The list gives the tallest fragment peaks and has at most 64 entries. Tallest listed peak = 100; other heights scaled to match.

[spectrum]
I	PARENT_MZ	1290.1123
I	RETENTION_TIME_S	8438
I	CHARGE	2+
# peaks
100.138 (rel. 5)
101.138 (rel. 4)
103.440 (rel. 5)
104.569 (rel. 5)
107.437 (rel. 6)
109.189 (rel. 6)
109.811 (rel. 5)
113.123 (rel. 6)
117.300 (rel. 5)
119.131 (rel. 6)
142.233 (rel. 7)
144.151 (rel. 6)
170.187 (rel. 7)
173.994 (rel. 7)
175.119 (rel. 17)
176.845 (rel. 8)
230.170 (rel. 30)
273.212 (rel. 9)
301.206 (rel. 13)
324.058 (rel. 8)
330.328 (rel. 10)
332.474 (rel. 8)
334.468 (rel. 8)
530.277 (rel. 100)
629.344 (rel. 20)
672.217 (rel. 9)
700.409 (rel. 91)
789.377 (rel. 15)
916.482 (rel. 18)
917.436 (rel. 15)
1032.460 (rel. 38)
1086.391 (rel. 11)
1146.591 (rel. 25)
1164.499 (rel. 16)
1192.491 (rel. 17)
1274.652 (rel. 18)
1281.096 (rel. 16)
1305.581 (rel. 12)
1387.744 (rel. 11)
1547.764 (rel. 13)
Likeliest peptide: [TMT6plex]-AGGDVC[Carbamidomethyl]QDC[Carbamidomethyl]IQMVTDIQNAVR
Probability correct: 99%
Molecular formula: C101[13C]4H176N31[15N]O37S3
Monoisotopic mass: 2578.2141 Da
Mass error: -1.6 ppm
Matched intensity: 78%
Bonds covered: 12 of 20
Protein: Prosaposin (PSAP, A0ABI7YHN0)
Protein positions: 240-260
Observed mass: 2578.210 Da
Peaks accounted for: y1 (175.119), tag ion (230.170), a1 (273.212), b1 (301.206), b4 (530.277), b5 (629.344), y6 (700.409), b6 (789.377), y8 (916.482), b7 (917.436), b8 (1032.460), y10 (1146.591), a9 (1164.499), b9 (1192.491), y11 (1274.652), precursor-H2O^2 (1281.096), b10 (1305.581), y12 (1387.744), y13 (1547.764)

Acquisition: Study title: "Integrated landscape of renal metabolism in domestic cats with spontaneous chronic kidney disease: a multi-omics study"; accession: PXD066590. The sample was prepared from Felis catus. The sample: material: kidney cortex. The digestion used trypsin. The instrument was Orbitrap Fusion Lumos.